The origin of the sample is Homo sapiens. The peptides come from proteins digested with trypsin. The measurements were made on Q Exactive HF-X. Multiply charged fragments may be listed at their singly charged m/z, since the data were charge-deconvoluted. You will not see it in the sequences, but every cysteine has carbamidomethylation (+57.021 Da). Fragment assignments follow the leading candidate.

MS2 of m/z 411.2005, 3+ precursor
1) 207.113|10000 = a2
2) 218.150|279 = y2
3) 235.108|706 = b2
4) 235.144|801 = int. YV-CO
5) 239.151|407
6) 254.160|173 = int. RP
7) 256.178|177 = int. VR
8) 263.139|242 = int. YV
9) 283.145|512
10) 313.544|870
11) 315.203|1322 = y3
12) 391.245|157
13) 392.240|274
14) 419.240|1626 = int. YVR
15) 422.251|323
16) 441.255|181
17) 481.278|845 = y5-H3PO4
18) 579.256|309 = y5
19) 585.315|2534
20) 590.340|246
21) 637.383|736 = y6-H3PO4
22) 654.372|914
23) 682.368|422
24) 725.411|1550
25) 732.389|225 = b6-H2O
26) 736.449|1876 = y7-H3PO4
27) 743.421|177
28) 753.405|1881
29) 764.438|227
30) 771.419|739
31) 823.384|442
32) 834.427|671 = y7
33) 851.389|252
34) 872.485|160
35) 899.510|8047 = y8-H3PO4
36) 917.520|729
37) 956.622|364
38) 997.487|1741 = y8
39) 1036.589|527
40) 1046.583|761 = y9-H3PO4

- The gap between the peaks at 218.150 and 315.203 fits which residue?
  Between the peaks lies a gap of 97.053, matching proline (P), for which the residue mass is 97.053.

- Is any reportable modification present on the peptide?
  Yes, it bears phosphorylation on S7.

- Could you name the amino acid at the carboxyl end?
  That is lysine (K).

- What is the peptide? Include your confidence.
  {"SFYVRPS[Phospho]PAK": 0.99}